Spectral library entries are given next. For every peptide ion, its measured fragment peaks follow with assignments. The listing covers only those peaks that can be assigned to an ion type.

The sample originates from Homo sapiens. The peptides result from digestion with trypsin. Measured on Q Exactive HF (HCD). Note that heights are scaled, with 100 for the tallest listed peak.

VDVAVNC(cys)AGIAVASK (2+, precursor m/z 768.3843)
mz 147.11 I 10 id y1
mz 171.11 I 58 id int(VA)
mz 187.11 I 32 id a2
mz 214.12 I 6 id int(VN)
mz 215.10 I 91 id b2
mz 216.13 I 8 id y2-H2O
mz 234.15 I 31 id y2
mz 242.15 I 19 id int(AGI)
mz 270.18 I 11 id int(VAV)
mz 286.14 I 53 id int(DVA)
mz 286.18 I 15 id a3
mz 305.18 I 47 id y3
mz 313.19 I 13 id int(AGIA)
mz 314.17 I 100 id b3
mz 337.06 I 12 id int(NC(cys))
mz 357.21 I 17 id a4
mz 385.21 I 70 id b4
mz 404.25 I 30 id y4
mz 408.10 I 5 id int(NC(cys)A)
mz 464.16 I 6 id int(C(cys)AGI)
mz 465.12 I 6 id int(NC(cys)AG)
mz 475.29 I 51 id y5
mz 588.37 I 10 id y6
mz 645.40 I 37 id y7
mz 716.43 I 25 id y8
mz 802.33 I 6 id b7-H2O
mz 938.44 I 25 id y9
mz 1052.49 I 57 id y10
mz 1151.56 I 32 id y11
Certainty: 90%

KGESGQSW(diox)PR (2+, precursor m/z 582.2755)
mz 158.09 I 2 id y1-NH3
mz 159.08 I 2 id int(GE-CO)
mz 168.11 I 4 id b2-H2O
mz 169.10 I 6 id b2-NH3
mz 175.12 I 7 id y1
mz 186.09 I 3 id int(GQ)
mz 186.12 I 7 id b2
mz 187.07 I 3 id int(GE)
mz 255.14 I 15 id y2-NH3
mz 272.17 I 20 id y2
mz 273.12 I 3 id int(SGQ)
mz 297.16 I 7 id b3-H2O
mz 298.14 I 3 id b3-NH3
mz 315.17 I 6 id b3
mz 384.19 I 1 id b4-H2O
mz 459.22 I 1 id b5
mz 473.21 I 42 id y3-NH3
mz 490.24 I 3 id y3
mz 573.27 I 4 id prec-H2O(2+)
mz 573.76 I 10 id prec-NH3(2+)
mz 577.27 I 15 id y4
mz 587.28 I 2 id b6
mz 656.30 I 2 id b7-H2O
mz 674.31 I 3 id b7
mz 688.31 I 3 id y5-NH3
mz 705.34 I 7 id y5
mz 745.32 I 2 id y6-NH3
mz 762.35 I 21 id y6
mz 831.37 I 3 id y7-H2O
mz 849.39 I 45 id y7
mz 874.37 I 2 id b8-H2O
mz 892.38 I 2 id b8
mz 960.41 I 3 id y8-H2O
mz 978.43 I 24 id y8
mz 1017.44 I 9 id y9-H2O
mz 1035.45 I 100 id y9
Certainty: 90%